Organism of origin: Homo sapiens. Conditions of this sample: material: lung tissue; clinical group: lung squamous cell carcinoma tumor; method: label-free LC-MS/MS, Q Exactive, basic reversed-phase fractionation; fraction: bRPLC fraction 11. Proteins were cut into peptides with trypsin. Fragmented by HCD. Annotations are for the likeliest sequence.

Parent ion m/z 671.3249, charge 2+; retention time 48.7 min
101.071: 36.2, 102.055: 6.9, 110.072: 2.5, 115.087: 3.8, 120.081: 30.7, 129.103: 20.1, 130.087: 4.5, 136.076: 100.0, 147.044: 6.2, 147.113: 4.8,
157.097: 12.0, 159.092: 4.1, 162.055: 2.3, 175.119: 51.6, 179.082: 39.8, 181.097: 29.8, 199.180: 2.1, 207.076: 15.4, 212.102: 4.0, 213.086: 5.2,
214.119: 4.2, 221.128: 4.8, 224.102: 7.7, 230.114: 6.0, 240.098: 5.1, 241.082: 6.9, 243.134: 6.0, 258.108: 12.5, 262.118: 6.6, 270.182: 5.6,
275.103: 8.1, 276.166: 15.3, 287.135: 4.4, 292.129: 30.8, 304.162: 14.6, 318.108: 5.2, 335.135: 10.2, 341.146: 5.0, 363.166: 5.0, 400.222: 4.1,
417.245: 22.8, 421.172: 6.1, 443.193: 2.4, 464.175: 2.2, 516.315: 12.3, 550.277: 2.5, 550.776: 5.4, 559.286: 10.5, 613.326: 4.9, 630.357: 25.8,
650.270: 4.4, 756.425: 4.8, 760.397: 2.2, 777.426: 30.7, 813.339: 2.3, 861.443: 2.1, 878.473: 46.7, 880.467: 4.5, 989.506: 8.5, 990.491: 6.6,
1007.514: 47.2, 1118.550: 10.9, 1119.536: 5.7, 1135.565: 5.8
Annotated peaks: 175.119 [y1 +R] | 304.162 [y2 +E] | 417.245 [y3 +I] | 516.315 [y4 +V] | 630.357 [y5 +N] | 777.426 [y6 +F] | 878.473 [y7 +T] | 1007.514 [y8 +E] | 1135.565 [y9 +Q] | 207.076 [b1 +(carb)-Y] | 335.135 [b2 +Q] | 464.175 [b3 +E] | 287.135 [y2-NH3] | 400.222 [y3-NH3] | 613.326 [y5-NH3] | 760.397 [y6-NH3] | 861.443 [y7-NH3] | 989.506 [y8-H2O] | 990.491 [y8-NH3] | 1118.550 [y9-NH3] | 559.286 [y9-H2O 2+] | 318.108 [b2-NH3] | 179.082 [a1] | 214.119 [int(NV)] | 230.114 [int(QE-CO)] | 240.098 [int(QE-H2O)] | 243.134 [int(IE)] | 258.108 [int(QE)] | 262.118 [int(FN)] | 363.166 [int(TFN)] | 101.071 [immonium Q] | 102.055 [immonium E] | 120.081 [immonium F] | 136.076 [immonium Y]
Sequence: (carb)-YQETFNVIER - near certain
PTMs: carbamylation on the N-terminus | Elemental formula: C59H88N16O20 | Precursor mass error: -0.6 ppm | Share of listed intensity explained: 73% | Bonds covered: 9 of 9 | Taxon: Homo sapiens | Measured neutral mass: 1340.635 Da | Residues the ladder does not order: none